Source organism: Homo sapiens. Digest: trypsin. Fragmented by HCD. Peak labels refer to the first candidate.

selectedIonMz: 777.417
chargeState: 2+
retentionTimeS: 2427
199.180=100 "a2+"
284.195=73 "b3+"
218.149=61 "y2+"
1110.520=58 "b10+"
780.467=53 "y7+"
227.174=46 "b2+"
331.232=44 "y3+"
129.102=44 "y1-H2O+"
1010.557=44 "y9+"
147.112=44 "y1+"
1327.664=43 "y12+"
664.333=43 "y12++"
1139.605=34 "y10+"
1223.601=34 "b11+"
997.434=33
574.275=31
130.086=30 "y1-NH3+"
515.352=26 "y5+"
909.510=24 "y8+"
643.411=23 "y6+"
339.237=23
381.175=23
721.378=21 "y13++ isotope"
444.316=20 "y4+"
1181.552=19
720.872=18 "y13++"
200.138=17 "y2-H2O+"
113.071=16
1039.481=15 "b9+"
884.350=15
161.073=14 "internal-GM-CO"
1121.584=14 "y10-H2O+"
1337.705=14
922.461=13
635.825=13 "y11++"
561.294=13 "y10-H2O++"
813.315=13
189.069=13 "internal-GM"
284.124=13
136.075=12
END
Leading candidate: LLGMETEHQALLAK
Probability correct: 99%
Intensity explained: 81%
Protein: Tuftelin (TUFT1, Q9NNX1)
Position in protein: 236-249
Organism: Homo sapiens